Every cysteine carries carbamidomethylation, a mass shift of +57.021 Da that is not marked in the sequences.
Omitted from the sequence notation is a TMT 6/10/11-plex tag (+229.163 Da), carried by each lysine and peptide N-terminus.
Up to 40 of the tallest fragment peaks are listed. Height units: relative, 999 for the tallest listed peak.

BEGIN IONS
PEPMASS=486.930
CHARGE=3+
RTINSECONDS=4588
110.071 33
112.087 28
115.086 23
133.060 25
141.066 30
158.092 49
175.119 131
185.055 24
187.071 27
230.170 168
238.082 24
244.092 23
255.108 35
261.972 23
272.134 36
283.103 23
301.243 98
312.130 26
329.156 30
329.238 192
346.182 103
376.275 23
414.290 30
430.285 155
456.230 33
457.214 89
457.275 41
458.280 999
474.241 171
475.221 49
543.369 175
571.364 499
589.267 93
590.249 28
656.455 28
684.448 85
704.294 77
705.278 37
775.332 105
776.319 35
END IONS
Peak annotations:
mz,ion
175.12,y1 +R
346.18,y3 +GN
474.24,y4 +Q
589.27,y5 +D
704.29,y6 +N(+0.98)
775.33,y7 +A
329.24,b1 +V
458.28,b2 +E
571.36,b3 +I
684.45,b4 +I
158.09,y1-NH3
272.13,y2-NH3
329.16,y3-NH3
456.23,y4-H2O
457.21,y4-NH3
301.24,a1
430.29,a2
543.37,a3
656.46,a4
187.07,AN(+0.98) internal
244.09,DQ internal
112.09,immonium R-NH3
230.17,intact tag
Top candidate: VEIIAN(+0.98)DQGNR
Estimated confidence: fairly confident
Modified residues: deamidation on N6; Molecular formula: C58[13C]4H104N17[15N]O22; Matched intensity: 87%; Bonds covered: 9 of 10; Neutral mass: 1457.768 Da; Order taken from the database: G9-N10

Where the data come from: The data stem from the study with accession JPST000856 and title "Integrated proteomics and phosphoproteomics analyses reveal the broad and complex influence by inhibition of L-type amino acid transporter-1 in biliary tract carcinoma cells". The sample analysed here came from Homo sapiens. Sample conditions: strain: HuCCT1; material: biliary tract cancer cells; extract: whole proteome. Digestion protease: trypsin. Spectra from Q Exactive.